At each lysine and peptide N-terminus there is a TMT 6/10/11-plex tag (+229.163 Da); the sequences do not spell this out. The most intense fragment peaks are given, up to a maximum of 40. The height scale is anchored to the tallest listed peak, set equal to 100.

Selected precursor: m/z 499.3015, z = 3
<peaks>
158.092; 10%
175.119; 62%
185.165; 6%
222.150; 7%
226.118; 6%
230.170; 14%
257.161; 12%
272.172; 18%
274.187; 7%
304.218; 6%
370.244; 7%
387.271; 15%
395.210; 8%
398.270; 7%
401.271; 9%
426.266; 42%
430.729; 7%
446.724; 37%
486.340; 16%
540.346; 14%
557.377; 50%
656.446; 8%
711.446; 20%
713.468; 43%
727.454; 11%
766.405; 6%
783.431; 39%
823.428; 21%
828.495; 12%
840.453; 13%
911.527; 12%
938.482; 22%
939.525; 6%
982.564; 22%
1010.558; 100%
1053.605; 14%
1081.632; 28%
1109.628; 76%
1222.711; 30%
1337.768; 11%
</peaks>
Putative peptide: GRPQDGVAVLVR
Certainty: secure
Elemental formula: C62[13C]4H115N20[15N]O18
Theoretical neutral mass: 1494.8834 Da
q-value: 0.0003
Order not shown by the fragments: G1-R2
Peaks accounted for:
m/z 158.092: y_1-NH3
m/z 175.119: y_1
m/z 222.150: b_2++
m/z 226.118: internal PQ
m/z 230.170: intact tag
m/z 257.161: y_2-NH3
m/z 274.187: y_2
m/z 370.244: y_3-NH3
m/z 387.271: y_3
m/z 426.266: b_2-NH3
m/z 486.340: y_4
m/z 540.346: b_3
m/z 557.377: y_5
m/z 656.446: y_6
m/z 713.468: y_7
m/z 766.405: b_5-NH3
m/z 783.431: b_5
m/z 823.428: b_6-NH3
m/z 828.495: y_8
m/z 840.453: b_6
m/z 911.527: a_7
m/z 939.525: b_7
m/z 982.564: a_8
m/z 1010.558: b_8
m/z 1053.605: y_10
m/z 1081.632: a_9
m/z 1109.628: b_9
m/z 1222.711: b_10

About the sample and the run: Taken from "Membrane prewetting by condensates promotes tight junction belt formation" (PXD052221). The origin of the sample is Canis lupus familiaris. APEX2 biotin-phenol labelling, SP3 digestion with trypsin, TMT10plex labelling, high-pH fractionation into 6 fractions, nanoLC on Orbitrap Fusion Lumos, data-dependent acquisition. Sample details: strain: MDCK-II. Proteins were proteolysed with trypsin. Source instrument: Orbitrap Fusion Lumos.